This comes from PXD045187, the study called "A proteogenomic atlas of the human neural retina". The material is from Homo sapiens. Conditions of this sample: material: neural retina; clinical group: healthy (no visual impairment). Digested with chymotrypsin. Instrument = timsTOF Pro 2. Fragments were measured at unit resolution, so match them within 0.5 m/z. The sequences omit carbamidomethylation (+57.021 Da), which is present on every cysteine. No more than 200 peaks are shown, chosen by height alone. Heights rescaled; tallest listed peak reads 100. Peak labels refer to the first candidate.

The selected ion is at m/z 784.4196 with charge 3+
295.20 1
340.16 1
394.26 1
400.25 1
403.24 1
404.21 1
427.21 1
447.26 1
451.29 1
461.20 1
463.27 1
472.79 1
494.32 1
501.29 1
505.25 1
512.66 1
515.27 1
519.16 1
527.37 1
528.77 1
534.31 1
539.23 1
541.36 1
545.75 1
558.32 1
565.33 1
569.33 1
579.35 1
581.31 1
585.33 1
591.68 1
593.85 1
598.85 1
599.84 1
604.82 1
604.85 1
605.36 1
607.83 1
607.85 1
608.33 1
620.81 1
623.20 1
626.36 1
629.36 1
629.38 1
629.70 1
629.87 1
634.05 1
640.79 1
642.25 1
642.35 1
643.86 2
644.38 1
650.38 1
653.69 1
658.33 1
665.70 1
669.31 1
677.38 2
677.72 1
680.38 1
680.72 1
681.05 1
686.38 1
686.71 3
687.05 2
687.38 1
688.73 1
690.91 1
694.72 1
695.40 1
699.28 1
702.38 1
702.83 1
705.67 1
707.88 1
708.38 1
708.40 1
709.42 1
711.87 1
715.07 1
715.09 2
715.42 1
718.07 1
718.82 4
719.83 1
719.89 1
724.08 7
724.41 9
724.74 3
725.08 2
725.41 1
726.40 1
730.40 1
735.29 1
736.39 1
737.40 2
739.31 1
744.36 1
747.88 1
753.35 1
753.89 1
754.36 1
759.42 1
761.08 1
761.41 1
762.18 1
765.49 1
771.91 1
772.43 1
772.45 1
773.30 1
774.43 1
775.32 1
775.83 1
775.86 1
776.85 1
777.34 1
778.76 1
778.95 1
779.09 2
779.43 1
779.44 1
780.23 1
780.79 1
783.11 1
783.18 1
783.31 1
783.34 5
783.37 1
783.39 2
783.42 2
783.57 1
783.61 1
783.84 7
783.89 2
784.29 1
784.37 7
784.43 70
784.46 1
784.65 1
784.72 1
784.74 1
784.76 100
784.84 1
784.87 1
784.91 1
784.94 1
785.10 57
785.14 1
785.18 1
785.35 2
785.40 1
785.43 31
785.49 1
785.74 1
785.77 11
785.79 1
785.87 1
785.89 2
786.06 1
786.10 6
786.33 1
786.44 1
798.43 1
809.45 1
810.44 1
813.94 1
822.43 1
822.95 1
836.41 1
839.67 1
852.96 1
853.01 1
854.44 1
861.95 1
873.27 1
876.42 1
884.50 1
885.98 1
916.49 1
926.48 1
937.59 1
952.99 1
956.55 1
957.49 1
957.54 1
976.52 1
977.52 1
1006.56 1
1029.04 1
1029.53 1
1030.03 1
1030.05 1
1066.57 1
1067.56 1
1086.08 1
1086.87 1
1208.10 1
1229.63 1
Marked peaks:
  295.20 y2 +LY
  394.26 y3 +V
  451.29 y4 +G
  708.38 y6 +KE
  809.45 y7 +T
  937.59 y8 +K
  1066.57 y9 +E
  861.95 y16^2
  976.52 y18^2 +TK
  400.25 b4
  501.29 b5 +T
  629.38 b6 +K
  707.88 b14^2
  771.91 b15^2 +K
  1029.04 b20^2
  686.71 b20^3
  724.41 b21^3 +L
  778.76 prec-H2O^3
  810.44 y7 iso1
Leading candidate: AAEKTKQGVTEAAEKTKEGVLY [90%]
Calculated mass: 2350.2380 Da; Error: -0.4 ppm; Backbone bonds with an ion: 11 of 21; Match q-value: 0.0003; From protein: Beta-synuclein (SNCB, Q16143); Location: 18-39; Taxon: Homo sapiens; Precursor neutral mass: 2350.237 Da; Peptide ends: one end was not made by the enzyme; Order not shown by the fragments: A1-K4, Q7-A13, K17-E18